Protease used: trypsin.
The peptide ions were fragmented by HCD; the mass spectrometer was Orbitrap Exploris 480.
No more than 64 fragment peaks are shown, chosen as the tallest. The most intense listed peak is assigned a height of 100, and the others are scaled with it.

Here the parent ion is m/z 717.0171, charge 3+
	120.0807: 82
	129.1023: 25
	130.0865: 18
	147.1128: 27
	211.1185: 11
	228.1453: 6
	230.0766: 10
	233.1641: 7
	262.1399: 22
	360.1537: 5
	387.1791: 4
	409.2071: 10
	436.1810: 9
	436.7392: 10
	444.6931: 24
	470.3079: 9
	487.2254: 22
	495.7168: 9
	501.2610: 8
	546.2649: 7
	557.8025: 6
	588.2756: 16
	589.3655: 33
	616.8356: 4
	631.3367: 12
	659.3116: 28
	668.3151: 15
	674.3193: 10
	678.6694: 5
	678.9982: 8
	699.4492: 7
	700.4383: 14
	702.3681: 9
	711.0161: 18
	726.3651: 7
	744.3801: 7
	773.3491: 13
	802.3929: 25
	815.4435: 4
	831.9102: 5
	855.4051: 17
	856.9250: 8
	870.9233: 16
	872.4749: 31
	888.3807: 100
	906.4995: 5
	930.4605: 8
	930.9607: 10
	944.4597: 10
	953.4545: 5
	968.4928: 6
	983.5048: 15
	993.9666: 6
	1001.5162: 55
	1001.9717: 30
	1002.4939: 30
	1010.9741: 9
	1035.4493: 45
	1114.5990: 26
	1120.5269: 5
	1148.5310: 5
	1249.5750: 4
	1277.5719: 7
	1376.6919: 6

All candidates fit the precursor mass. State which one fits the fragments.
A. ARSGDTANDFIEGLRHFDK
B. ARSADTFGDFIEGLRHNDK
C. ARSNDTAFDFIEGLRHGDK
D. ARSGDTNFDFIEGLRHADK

Select A (ARSGDTANDFIEGLRHFDK). Matching the b and y ions to the spectrum gives 30 for A, 6 for B, 5 for C and 8 for D.

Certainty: high
Fragment matches: 888.38: b9, 120.08: F immonium, 1001.52: y8, 1035.45: b10, 872.47: y7, 1001.97: b18 2+, 659.31: b7, 147.11: y1, 1114.60: y9, 129.10: y1-H2O, 802.39: b15 2+, 444.69: b9 2+, 487.23: b5, 262.14: y2, 130.09: y1-NH3, 711.02: p-H2O 3+, 588.28: b6, 870.92: b16 2+, 983.50: y8-H2O, 773.35: b8, 631.34: y10 2+, 211.12: b2-NH3, 409.21: y3, 436.74: y7 2+, 230.08: int ND, 944.46: b17 2+, 436.18: b9-NH3 2+, 702.37: y5, 501.26: y8 2+, 1277.57: b12, 546.26: y4, 228.15: b2, 557.80: y9 2+, 1376.69: y11, 831.91: y14 2+, 1148.53: b11, 1249.58: a12, 387.18: b8 2+, 815.44: y6